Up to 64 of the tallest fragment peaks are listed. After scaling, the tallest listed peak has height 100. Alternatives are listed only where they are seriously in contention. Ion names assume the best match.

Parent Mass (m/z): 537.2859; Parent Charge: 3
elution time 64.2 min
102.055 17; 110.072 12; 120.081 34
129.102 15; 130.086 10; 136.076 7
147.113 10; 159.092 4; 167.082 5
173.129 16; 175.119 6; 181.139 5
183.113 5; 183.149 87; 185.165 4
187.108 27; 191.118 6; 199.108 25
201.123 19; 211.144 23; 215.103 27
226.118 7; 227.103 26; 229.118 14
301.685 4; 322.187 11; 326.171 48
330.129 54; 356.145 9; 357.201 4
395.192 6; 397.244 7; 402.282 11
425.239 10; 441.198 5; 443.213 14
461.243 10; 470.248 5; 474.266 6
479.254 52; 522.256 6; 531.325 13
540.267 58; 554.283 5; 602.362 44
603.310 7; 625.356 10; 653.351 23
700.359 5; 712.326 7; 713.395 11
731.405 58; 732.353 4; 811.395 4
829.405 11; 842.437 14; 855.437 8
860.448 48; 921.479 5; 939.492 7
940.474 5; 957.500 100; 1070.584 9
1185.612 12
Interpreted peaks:
- 147.113: y1 +K
- 402.282: y3 +RV
- 531.325: y4 +E
- 602.362: y5 +A
- 301.685: y5^2
- 731.405: y6 +E
- 860.448: y7 +E
- 957.500: y8 +P
- 479.254: y8^2
- 1070.584: y9 +L
- 1185.612: y10 +D
- 700.359: y12^2 +DV
- 211.144: b2 +PI
- 326.171: b3 +D
- 425.239: b4 +V
- 540.267: b5 +D
- 653.351: b6 +L
- 129.102: y1-H2O
- 130.086: y1-NH3
- 713.395: y6-H2O
- 357.201: y6-H2O^2
- 842.437: y7-H2O
- 939.492: y8-H2O
- 940.474: y8-NH3
- 470.248: y8-H2O^2
- 522.256: b5-H2O
- 183.149: a2
- 397.244: a4
- 625.356: a6
- 187.108: DV-CO internal
- 199.108: PE-CO internal
- 201.123: ID-CO internal
- 215.103: DV internal
- 227.103: PE internal
- 229.118: ID internal
- 330.129: DVD internal
- 356.145: PEE internal
- 443.213: IDVD internal
- 712.326: PEEAER internal
- 102.055: immonium E
Suggested sequence: PIDVDLPEEAERVK [0.99]
Error: -0.0 ppm
Share of listed intensity explained: 83%
From protein: Protein PML (PML, P29590)
Protein positions: 413-426
Species: Homo sapiens
Order taken from the database: P1-I2, R12-V13

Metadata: Organism: Homo sapiens. Experimental condition: material: T lymphocyte nuclei; extract: TiO2 phosphopeptide enrichment; silac mix: resting vs IL-2 stimulated 5 min. Fragmented using HCD.